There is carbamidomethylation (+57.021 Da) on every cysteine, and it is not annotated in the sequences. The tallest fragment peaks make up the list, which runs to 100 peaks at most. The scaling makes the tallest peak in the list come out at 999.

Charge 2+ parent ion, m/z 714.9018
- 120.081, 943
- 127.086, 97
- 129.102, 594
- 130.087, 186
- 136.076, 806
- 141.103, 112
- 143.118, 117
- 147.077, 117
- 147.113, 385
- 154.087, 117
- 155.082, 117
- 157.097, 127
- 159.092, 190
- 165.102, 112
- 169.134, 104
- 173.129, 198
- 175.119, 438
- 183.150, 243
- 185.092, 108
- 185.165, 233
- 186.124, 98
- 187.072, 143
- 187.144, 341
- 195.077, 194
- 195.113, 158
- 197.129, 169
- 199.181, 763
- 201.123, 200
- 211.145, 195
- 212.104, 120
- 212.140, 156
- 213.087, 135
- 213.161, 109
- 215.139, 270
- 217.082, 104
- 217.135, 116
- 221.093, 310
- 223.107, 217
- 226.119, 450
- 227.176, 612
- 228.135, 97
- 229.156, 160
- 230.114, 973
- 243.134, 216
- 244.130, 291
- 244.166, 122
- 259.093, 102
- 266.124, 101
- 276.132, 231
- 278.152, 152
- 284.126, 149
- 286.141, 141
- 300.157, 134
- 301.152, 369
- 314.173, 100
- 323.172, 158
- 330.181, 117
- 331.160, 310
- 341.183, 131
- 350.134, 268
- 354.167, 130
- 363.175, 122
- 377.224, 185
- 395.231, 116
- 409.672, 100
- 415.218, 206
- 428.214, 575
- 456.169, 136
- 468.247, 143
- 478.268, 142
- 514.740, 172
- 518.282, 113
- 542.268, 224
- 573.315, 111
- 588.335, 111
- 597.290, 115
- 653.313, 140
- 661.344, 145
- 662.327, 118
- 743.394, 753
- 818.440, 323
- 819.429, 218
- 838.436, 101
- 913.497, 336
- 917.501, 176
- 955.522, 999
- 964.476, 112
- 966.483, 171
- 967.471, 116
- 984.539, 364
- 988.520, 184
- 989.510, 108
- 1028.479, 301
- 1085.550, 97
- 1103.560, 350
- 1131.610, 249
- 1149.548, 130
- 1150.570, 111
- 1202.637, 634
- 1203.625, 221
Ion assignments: y1-18 129.10; y1-17 130.09; y1 147.11; a2 199.18; b2 227.18; y5 588.34; y7 818.44; y8 917.50; y9 988.52; y10-18 1085.55; y10 1103.56; y11 1202.64
Ranked matches:
1. ILVDAVTEAQELK [high]
Calculated monoisotopic mass: 1427.7872 Da; Share of listed intensity explained: 19%; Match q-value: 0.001; Protein match: Ribosomal protein S15 (SEPCBS57363_004286, A0ABP0DR78); Precursor neutral mass: 1427.789 Da

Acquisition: Sample species: Sporothrix sp. The protease used was trypsin. Mass spectrometer Orbitrap Exploris 480, fragmentation HCD.